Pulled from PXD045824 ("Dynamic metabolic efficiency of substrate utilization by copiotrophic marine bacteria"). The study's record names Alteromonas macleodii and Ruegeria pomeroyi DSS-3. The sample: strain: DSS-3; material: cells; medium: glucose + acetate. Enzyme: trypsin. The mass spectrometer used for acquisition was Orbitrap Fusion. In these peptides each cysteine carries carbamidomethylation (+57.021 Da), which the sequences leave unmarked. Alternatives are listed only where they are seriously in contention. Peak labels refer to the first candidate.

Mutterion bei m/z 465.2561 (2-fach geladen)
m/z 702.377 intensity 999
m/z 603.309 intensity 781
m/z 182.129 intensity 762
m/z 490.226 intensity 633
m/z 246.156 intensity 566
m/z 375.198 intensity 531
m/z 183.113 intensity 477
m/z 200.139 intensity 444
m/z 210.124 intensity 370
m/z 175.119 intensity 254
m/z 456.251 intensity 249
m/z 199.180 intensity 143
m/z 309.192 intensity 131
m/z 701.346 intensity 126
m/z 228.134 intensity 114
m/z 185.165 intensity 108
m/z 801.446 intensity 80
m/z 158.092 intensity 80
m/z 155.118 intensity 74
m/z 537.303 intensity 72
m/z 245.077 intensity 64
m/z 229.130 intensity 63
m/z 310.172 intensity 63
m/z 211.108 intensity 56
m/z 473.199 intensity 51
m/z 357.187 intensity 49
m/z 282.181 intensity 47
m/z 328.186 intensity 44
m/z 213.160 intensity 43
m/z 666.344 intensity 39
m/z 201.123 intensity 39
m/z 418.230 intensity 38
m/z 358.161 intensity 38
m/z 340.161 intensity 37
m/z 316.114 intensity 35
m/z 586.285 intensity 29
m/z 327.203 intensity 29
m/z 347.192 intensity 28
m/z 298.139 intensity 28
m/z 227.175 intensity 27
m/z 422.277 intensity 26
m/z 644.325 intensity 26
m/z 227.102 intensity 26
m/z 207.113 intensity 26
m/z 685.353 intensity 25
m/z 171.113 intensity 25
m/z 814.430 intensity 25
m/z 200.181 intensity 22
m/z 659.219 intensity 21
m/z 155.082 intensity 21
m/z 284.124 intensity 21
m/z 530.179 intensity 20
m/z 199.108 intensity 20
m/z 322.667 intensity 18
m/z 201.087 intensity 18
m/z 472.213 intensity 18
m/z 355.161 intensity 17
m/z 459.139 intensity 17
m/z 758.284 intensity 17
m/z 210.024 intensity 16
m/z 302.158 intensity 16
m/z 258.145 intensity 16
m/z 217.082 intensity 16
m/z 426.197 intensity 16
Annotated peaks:
ion	m/z
y1	175.119
y2	246.156
y3	375.198
y4	490.226
y5	603.309
y5 2+	302.158
y6	702.377
y7	801.446
b2	228.134
b3	327.203
y1-NH3	158.092
y2-NH3	229.130
y3-H2O	357.187
y4-H2O	472.213
y4-NH3	473.199
y5-NH3	586.285
y6-NH3	685.353
b2-H2O	210.124
b2-NH3	211.108
b3-H2O	309.192
b3-NH3	310.172
b4-H2O	422.277
b5-H2O	537.303
b6-H2O	666.344
a2	200.139
precursor-H2O 2+	456.251
internal VL-CO	185.165
internal EA	201.087
internal VL	213.160
internal DE-CO	217.082
internal DE	245.077
internal DEA	316.114
internal VLD	328.186
internal LDE	358.161
Best candidate: QVVLDEAR (very strong, 99%)
Elemental formula: C39H68N12O14 | Calculated monoisotopic mass: 928.4978 Da | Mass error: -0.2 ppm | From protein: Arabinose 5-phosphate isomerase (kdsD, Q5LWM9) | Observed mass: 928.498 Da | Stretches of unproven order: none
Likely interfering peptide: LLGPEAAEK, charge 2, m/z 464.26; its peaks: b2 227.175, y3 347.192, y4 418.230, y6 644.325, y7 701.346, y8 814.430